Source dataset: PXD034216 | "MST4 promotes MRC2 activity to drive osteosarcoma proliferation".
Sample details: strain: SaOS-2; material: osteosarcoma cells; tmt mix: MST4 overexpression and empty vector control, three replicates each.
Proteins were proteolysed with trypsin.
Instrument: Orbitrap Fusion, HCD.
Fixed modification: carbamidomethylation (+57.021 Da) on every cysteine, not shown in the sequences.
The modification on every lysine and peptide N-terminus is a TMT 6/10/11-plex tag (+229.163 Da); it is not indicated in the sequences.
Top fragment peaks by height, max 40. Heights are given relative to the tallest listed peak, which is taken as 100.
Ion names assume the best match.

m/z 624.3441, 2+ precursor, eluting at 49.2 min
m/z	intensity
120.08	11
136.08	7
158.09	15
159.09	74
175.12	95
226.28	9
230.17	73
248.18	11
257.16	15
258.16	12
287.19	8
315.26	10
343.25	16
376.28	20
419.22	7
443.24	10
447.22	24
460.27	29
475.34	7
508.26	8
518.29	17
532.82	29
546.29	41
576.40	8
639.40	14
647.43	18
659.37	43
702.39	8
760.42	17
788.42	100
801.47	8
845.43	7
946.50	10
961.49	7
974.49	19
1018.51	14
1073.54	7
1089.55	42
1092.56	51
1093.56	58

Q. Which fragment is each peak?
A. 158.09 (y1-NH3+), 159.09 (imm. W), 175.12 (y1+), 230.17 (whole tag), 257.16 (y2-NH3+), 287.19 (b1+), 419.22 (a2+), 443.24 (y3-NH3+), 447.22 (b2+), 460.27 (y3+), 518.29 (a3+), 546.29 (b3+), 659.37 (b4+), 702.39 (y5+), 760.42 (a5+), 788.42 (b5+), 946.50 (a6+), 961.49 (y7+), 974.49 (b6+)

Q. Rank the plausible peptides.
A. GCVLEWVR
Reliability: 0.99

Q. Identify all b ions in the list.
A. b1, b2, b3, b4, b5 and b6.